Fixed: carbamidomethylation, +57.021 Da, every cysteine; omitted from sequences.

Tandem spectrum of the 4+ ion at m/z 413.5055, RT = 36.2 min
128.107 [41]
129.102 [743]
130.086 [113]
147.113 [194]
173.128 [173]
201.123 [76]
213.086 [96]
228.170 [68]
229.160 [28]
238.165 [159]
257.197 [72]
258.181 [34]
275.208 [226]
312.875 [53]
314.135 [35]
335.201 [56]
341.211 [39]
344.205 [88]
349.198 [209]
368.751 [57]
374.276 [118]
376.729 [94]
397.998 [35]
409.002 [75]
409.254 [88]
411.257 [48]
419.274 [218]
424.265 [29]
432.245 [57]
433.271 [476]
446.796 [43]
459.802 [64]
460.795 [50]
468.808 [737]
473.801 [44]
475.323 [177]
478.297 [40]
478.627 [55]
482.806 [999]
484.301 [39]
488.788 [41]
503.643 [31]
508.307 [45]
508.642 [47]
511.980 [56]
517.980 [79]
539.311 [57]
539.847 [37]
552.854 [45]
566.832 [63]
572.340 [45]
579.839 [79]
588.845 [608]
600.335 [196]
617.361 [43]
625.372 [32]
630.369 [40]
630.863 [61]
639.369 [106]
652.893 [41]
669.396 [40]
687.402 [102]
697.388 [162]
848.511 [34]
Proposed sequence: VTPRARALVPDTVKK [firm, 99%]
Theoretical neutral mass: 1649.9941 Da
Mass error: -0.7 ppm
Share of listed intensity explained: 67%
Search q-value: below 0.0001
From protein: Enhancer of yellow 2 transcription factor (LOC113506967, A0A7E5WZJ0)
Location: 63-77
Taxon: Trichoplusia ni
Order not shown by the fragments: P3-R6, P10-D11
Fragment ions:
m/z 129.102: y1-18
m/z 130.086: y1-17
m/z 147.113: y1
m/z 173.128: a2
m/z 201.123: b2
m/z 213.086: PD internal
m/z 228.170: VK internal
m/z 229.160: y4-18(2+)
m/z 238.165: y4(2+)
m/z 257.197: y2-18
m/z 258.181: y2-17
m/z 275.208: y2
m/z 314.135: PDT internal
m/z 335.201: y6-18(2+)
m/z 341.211: b6(2+)
m/z 344.205: y6(2+)
m/z 374.276: y3
m/z 376.729: b7(2+)
m/z 409.002: prec-18(4+)
m/z 409.254: prec-18(4+)+i
m/z 424.265: b8-18(2+)
m/z 433.271: b8(2+)
m/z 473.801: b9-18(2+)
m/z 475.323: y4
m/z 482.806: b9(2+)
m/z 484.301: y13(3+)
m/z 517.980: y14(3+)
m/z 572.340: y5-18
m/z 579.839: b11-18(2+)
m/z 588.845: b11(2+)
m/z 630.369: b12-18(2+)
m/z 639.369: b12(2+)
m/z 669.396: y6-18
m/z 687.402: y6
m/z 848.511: b8-17

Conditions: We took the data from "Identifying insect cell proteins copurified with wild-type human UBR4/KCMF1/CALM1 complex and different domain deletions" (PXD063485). Species sampled: Trichoplusia ni. The sample: strain: High Five cells; material: purified recombinant human UBR4/KCMF1/CALM1 complex with copurified insect proteins; extract: HisTrap affinity and size-exclusion purification. Protein digestion was performed with trypsin. For these measurements the instrument was Orbitrap Exploris 480 and fragmentation was done by HCD.